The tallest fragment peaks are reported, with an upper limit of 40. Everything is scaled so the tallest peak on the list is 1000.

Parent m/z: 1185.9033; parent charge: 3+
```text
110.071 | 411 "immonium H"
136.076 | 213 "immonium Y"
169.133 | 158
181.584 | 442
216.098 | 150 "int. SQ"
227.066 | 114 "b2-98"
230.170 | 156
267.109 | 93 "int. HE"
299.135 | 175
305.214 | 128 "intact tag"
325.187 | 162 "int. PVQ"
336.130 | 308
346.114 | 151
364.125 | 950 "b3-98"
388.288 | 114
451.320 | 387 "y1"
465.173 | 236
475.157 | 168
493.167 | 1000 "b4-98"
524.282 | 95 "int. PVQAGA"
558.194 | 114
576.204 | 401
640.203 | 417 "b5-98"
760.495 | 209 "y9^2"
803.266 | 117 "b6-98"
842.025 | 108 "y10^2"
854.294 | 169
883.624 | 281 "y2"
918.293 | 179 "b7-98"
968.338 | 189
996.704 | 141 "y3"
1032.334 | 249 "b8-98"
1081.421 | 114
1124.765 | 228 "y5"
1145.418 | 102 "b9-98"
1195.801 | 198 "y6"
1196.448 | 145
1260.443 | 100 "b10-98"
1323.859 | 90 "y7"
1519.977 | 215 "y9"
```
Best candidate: (ac)-S(ph)DHEM(ox)YDNIDAGASQTYPVQAGAIK(tmtpro)K(tmtpro) - 0.99
Formula: C138[13C]14H238N35[15N]4O54PS; Mass error: -0.1 ppm; Explained intensity: 68%; Bond coverage: 8 of 25; Source protein: Eukaryotic translation initiation factor 5A (PF3D7_1204300, Q8I603); Location: 2-27; Organism: Plasmodium falciparum; Order not shown by the fragments: S1-T16, P18-V19, G22-A23

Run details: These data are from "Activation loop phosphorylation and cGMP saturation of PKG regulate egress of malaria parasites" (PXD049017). Sample organism: Plasmodium falciparum 3D7. Conditions of this sample: strain: 3D7; material: schizonts; treatment: compound 2 for 2 h then washout for 15 min; extract: phosphopeptides (SMOAC TiO2 and Fe-NTA), high pH reversed-phase fraction; tmt mix: PKG-GFP control, pkg T695A and pkg T695E lines (rapamycin treated), 3 biological x 2 technical replicates; fraction: 4. Protease: trypsin. For these measurements the instrument was Orbitrap Eclipse and fragmentation was done by HCD.